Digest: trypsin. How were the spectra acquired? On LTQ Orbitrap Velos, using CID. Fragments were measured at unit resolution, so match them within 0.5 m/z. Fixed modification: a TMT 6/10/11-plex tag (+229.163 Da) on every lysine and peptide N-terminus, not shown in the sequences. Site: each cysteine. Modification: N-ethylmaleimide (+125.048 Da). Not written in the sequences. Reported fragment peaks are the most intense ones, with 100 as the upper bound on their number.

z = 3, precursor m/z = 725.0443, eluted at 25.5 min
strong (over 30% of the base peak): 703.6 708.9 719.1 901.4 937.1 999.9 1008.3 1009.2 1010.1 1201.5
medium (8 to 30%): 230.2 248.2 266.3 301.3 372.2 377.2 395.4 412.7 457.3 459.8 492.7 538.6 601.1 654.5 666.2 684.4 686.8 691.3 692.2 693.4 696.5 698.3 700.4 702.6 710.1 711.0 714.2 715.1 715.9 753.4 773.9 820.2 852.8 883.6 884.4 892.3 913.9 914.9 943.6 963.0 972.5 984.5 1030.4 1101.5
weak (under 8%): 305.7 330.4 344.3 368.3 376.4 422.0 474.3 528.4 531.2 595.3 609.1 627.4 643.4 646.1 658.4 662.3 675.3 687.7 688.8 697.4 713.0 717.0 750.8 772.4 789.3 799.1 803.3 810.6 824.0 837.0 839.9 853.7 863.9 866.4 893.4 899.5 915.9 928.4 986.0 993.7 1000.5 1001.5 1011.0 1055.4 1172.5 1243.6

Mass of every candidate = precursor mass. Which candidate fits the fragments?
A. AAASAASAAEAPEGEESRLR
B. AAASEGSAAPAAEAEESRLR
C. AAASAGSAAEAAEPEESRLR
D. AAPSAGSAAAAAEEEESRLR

D = AAPSAGSAAAAAEEEESRLR.

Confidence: 99%
Identified fragments: y4(2+) (266.3), b1 (301.3), a2 (344.3), b2 (372.2), y6(2+) (395.4), y7(2+) (459.8), b10(2+) (492.7), b5 (627.4), y5-NH3 (643.4), y12(2+) or b6-H2O (666.2), b6 (684.4), parent-H2O(3+) (719.1), b7-H2O (753.4), y6-NH3 (772.4), y15(2+) (773.9), y6 (789.3), y17(2+) (852.8), y18(2+) (901.4), y19(2+) (937.1), b18(2+) (943.6), b10 (984.5), b19(2+) (999.9), y8-NH3 (1030.4), b11 (1055.4), y9-NH3 (1101.5)